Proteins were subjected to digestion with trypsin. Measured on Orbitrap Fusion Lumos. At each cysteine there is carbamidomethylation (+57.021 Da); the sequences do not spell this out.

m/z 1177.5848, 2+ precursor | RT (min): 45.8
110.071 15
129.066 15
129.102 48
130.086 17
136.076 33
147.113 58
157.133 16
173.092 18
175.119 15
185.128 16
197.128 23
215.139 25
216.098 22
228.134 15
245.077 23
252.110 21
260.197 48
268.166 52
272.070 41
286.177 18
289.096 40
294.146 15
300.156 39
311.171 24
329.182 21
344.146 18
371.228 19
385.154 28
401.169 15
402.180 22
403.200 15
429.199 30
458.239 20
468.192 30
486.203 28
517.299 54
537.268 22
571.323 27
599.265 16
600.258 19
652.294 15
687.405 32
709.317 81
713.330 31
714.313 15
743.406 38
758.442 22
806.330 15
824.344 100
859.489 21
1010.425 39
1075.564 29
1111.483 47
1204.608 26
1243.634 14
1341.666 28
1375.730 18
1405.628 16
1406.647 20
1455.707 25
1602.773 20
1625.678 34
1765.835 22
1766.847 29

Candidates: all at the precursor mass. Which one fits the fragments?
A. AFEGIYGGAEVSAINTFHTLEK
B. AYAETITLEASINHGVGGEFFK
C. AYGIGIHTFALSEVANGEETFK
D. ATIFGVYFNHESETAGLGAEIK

ATIFGVYFNHESETAGLGAEIK, option D.

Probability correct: 0.99
Ion assignments: 147.113 [y1] | 517.299 [y5] | 268.166 [b3-H2O] | 260.197 [y2] | 129.102 [y1-H2O] | 136.076 [imm(Y)] | 687.405 [y7] | 1766.847 [y16 isotope] | 1075.564 [y11] | 1341.666 [y13] | 571.323 [b6-H2O] | 1204.608 [y12] | 1455.707 [y14] | 758.442 [y8] | 1765.835 [y16] | 859.489 [y9] | 1602.773 [y15] | 371.228 [y3-H2O] | 173.092 [b2] | 286.177 [b3] | 130.086 [y1-NH3] | 110.071 [imm(H)] | 228.134 [int(GLG)]